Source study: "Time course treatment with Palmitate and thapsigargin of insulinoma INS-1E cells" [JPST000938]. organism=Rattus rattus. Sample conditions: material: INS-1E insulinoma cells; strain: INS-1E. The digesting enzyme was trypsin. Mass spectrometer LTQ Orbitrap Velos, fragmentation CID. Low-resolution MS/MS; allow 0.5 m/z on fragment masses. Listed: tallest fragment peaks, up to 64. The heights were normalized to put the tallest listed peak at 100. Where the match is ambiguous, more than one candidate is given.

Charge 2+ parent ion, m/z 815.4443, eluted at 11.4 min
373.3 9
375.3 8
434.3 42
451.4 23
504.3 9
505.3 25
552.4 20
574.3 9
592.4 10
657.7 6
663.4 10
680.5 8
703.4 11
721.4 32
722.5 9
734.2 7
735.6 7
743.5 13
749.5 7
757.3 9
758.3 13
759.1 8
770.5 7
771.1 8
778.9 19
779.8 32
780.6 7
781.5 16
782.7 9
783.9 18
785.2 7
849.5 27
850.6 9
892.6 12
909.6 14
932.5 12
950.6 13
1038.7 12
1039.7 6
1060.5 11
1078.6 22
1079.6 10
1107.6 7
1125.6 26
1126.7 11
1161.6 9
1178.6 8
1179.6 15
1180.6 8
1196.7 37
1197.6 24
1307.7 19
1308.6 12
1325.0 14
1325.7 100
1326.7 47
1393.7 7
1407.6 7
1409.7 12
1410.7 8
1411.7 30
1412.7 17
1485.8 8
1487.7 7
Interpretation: [iTRAQ8plex]-EASEQTQTK[iTRAQ8plex]
Est. probability: 99%
Modified residues: an iTRAQ 8-plex tag on the N-terminus and an iTRAQ 8-plex tag on K9
Chemical formula: C54[13C]14H116N18[15N]2O25
Calculated monoisotopic mass: 1628.8831 Da
Precursor mass error: -5.5 ppm
Bonds covered: 8 of 8
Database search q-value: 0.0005
From protein: peptidylprolyl isomerase (Fkbp15, A0A8I6A7U0)
Position in protein: 699-707
Neutral mass: 1628.874 Da
Ion assignments: 434.3 [b1] | 451.4 [y1] | 505.3 [b2] | 552.4 [y2] | 574.3 [b3-18] | 592.4 [b3] | 663.4 [y3-17] | 680.5 [y3] | 703.4 [b4-18] | 721.4 [b4] | 722.5 [b4 isotope] | 781.5 [y4] | 782.7 [y4 isotope] | 849.5 [b5] | 850.6 [b5 isotope] | 892.6 [y5-17] | 909.6 [y5] | 932.5 [b6-18] | 950.6 [b6] | 1038.7 [y6] | 1039.7 [y6 isotope] | 1060.5 [b7-18] | 1078.6 [b7] | 1079.6 [b7 isotope] | 1107.6 [y7-18] | 1125.6 [y7] | 1126.7 [y7 isotope] | 1161.6 [b8-18] | 1179.6 [b8] | 1180.6 [b8 isotope] | 1196.7 [y8] | 1197.6 [y8 isotope]